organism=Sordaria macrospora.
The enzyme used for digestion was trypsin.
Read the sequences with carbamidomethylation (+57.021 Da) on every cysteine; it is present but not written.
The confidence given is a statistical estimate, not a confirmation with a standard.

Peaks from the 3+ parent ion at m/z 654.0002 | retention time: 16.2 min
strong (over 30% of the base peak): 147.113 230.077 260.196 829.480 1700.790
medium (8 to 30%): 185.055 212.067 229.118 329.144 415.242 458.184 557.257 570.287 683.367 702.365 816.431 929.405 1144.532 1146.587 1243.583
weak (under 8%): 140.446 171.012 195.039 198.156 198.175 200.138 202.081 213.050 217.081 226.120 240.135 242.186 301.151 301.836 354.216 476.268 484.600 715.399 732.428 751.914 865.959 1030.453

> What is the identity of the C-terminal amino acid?
Lysine (K)

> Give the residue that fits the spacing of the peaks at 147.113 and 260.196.
Difference 113.083, in line with leucine or isoleucine (L/I) (residue mass 113.084).

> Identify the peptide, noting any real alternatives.
#1 DNVEVKEDTTPQKTDLK | near certain, 99%

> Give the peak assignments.
y1 +K (147.113); y2 +L (260.196); y4 +TD (476.268); y6 +QK (732.428); y7 +P (829.480); y7^2 (415.242); y10 +DTT (1146.587); y12^2 +KE (702.365); y13^2 +V (751.914); y14^2 +E (816.431); y15^2 +V (865.959); b2 +DN (230.077); b3 +V (329.144); b4 +E (458.184); b5 +V (557.257); b8 +KED (929.405); b9 +T (1030.453); b15 (1700.790); y2-H2O (242.186); y6-NH3 (715.399); b2-H2O (212.067); b2-NH3 (213.050); a2 (202.081); a3 (301.151); int DT (217.081); int PQ (226.120); int VE (229.118); int PQK (354.216); int PQKTD (570.287); int PQKTDL (683.367)

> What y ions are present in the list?
y1, y2, y4, y6, y7, y10, y12, y13, y14 and y15.